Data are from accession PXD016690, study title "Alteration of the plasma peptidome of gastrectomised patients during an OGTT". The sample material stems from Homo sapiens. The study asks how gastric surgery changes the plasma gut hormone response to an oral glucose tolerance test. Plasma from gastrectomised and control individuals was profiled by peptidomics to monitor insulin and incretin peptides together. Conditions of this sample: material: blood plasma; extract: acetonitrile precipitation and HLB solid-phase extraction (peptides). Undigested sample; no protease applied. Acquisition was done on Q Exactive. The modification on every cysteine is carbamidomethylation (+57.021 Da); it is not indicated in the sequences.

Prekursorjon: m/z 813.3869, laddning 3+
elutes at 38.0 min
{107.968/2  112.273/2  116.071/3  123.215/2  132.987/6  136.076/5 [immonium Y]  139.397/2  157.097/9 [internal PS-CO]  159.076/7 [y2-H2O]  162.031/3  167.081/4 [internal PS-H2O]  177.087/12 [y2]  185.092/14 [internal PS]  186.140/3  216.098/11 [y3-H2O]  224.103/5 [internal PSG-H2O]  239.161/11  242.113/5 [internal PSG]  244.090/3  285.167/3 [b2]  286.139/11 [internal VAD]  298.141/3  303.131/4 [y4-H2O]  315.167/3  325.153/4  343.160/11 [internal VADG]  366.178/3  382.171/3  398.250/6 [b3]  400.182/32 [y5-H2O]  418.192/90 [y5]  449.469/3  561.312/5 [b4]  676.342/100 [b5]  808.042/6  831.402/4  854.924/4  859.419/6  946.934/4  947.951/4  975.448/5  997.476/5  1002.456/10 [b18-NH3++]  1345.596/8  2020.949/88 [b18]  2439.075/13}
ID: RQIYDPKYCPQGTVADGAPSGTG (good)
Mods: only the fixed ones; Elemental formula: C104H160N30O36S; Theoretical neutral mass: 2437.1332 Da; From protein: Calponin-2 (CNN2, Q99439)